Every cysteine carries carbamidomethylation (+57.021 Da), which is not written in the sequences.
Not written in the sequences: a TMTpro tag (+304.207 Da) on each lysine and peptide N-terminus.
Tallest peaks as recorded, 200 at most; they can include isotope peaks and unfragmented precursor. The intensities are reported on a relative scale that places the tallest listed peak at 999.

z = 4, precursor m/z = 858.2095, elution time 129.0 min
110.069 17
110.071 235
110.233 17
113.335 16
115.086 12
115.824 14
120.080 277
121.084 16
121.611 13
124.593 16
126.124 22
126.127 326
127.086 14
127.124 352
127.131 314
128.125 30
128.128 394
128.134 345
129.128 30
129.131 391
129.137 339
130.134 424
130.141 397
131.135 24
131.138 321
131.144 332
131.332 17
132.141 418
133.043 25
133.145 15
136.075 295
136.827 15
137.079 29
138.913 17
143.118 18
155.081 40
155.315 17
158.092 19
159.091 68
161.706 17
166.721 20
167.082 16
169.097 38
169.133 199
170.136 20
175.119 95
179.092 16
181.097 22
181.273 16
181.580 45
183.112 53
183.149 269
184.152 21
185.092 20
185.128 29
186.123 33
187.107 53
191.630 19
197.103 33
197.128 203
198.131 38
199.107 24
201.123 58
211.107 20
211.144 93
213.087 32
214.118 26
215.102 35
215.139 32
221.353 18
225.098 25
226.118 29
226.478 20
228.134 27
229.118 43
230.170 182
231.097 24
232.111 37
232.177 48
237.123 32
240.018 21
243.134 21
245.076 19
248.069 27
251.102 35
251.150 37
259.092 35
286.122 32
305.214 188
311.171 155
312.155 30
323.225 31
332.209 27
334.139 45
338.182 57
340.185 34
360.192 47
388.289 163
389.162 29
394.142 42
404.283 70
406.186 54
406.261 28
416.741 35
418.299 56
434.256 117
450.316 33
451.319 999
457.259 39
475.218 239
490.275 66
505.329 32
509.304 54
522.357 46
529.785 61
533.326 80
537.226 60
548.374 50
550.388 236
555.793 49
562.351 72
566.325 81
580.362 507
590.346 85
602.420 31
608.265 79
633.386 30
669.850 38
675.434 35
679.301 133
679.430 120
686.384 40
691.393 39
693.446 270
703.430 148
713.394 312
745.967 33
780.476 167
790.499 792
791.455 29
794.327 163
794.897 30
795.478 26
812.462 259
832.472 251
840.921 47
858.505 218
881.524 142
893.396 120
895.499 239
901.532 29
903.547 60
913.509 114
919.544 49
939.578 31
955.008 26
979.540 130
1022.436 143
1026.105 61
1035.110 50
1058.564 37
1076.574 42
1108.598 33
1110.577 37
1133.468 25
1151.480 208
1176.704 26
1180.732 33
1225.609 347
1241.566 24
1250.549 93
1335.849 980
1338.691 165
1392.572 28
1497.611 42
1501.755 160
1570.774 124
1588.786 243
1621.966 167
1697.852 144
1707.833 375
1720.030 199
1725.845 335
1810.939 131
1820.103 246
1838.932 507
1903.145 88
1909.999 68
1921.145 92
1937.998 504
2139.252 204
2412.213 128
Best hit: EVGIEFMDLYSHLVPVYDVEPLEK
Certainty: almost certain
Mods: only the fixed ones | Elemental formula: C147[13C]14H247N29[15N]4O46S | Theoretical neutral mass: 3428.8075 Da | Taxon: Mus musculus
Ions assigned: 451.319 = y1 +K; 580.362 = y2 +E; 693.446 = y3 +L; 790.499 = y4 +P; 919.544 = y5 +E; 434.256 = b1 +E; 533.326 = b2 +V; 590.346 = b3 +G; 703.430 = b4 +I; 832.472 = b5 +E; 979.540 = b6 +F; 1110.577 = b7 +M; 1225.609 = b8 +D; 1338.691 = b9 +L; 1501.755 = b10 +Y; 1588.786 = b11 +S; 1725.845 = b12 +H; 1838.932 = b13 +L; 1937.998 = b14 +V; 2412.213 = b18; 675.434 = y3-H2O; 901.532 = y5-H2O; 1570.774 = b11-H2O; 1707.833 = b12-H2O; 1058.564 = b16-H2O^2; 406.261 = a1; 505.329 = a2; 562.351 = a3; 1697.852 = a12; 1810.939 = a13; 1909.999 = a14; 169.133 = internal VP-CO; 183.149 = internal PL-CO; 187.107 = internal DV-CO; 197.103 = internal SH-CO; 197.128 = internal VP; 201.123 = internal DL-CO; 211.144 = internal PL; 215.102 = internal DV; 215.139 = internal IE-CO; 225.098 = internal SH; 229.118 = internal DL; 243.134 = internal IE; 251.102 = internal YS; 251.150 = internal HL; 338.182 = internal SHL; 340.185 = internal EPL; 360.192 = internal PVY; 394.142 = internal FMD; 475.218 = internal PVYD; 110.071 = imm H; 120.080 = imm F; 136.075 = imm Y; 305.214 = cleaved tag; 126.124 = reporter ion; 126.127 = reporter ion; 127.124 = reporter ion; 127.131 = reporter ion; 128.125 = reporter ion; 128.128 = reporter ion; 128.134 = reporter ion; 129.128 = reporter ion; 129.131 = reporter ion; 129.137 = reporter ion; 130.134 = reporter ion; 130.141 = reporter ion; 131.135 = reporter ion; 131.138 = reporter ion; 131.144 = reporter ion; 132.141 = reporter ion; 133.145 = reporter ion; 121.084 = imm F iso1; 137.079 = imm Y iso1; 170.136 = internal VP-CO iso1; 184.152 = internal PL-CO iso1; 198.131 = internal VP iso1

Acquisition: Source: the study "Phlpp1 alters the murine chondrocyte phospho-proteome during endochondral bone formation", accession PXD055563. The sample derives from Mus musculus. Sample conditions: material: chondrocytes; extract: total protein (unenriched); fraction: 06. The proteins were cleaved with trypsin. Source instrument: Orbitrap Fusion Lumos.